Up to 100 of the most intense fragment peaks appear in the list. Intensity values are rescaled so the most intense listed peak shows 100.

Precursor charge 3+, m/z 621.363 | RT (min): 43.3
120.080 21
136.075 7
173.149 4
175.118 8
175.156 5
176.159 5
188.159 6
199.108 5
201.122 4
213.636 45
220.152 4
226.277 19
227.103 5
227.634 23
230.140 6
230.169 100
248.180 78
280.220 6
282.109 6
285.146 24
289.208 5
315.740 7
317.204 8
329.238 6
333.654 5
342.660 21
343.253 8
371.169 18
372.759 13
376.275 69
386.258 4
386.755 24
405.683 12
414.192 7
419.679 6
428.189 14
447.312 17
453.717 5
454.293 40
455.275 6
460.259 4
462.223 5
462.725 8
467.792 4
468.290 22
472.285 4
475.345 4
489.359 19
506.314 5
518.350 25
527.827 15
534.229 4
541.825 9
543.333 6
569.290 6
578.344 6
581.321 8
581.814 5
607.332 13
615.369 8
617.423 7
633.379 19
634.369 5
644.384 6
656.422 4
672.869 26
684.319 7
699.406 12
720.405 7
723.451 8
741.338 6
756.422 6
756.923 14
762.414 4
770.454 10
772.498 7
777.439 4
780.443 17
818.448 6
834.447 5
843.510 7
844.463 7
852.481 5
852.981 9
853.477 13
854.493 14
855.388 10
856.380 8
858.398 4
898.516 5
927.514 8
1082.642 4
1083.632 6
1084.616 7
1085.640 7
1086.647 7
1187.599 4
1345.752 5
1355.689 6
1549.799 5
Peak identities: 376.275: y1+, 447.312: y2+, 518.350: y3+, 633.379: y4+, 780.443: y5+, 927.514: y6+, 772.498: b3+, 386.755: b3++, 468.290: b4++, 1082.642: b5+, 541.825: b5++, 615.369: b6++, 672.869: b7++, 1187.599: y8-NH3+, 120.080: imm F, 136.075: imm Y, 230.169: whole tag
Proposed sequence: [+229.1629]-K[+229.1629]ANYFFDAAK[+229.1629]
Est. probability: 0.99
Mods: a TMT 6/10/11-plex tag on the N-terminus, a TMT 6/10/11-plex tag on K1 and a TMT 6/10/11-plex tag on K10 | Chemical formula: C80[13C]12H139N16[15N]3O21 | Monoisotopic mass: 1861.0707 Da | Intensity explained: 33% | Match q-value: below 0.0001 | Protein: WD repeat-containing protein 35 (WDR35, Q9P2L0) | Protein positions: 939-948 | Order taken from the database: K1-N3

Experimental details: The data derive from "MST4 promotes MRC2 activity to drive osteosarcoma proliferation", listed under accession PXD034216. The specimen is from Homo sapiens. The sample: strain: SaOS-2; material: osteosarcoma cells; tmt mix: MST4 overexpression and empty vector control, three replicates each. The protease used was trypsin. The instrument was Orbitrap Fusion, and the fragmentation method was HCD.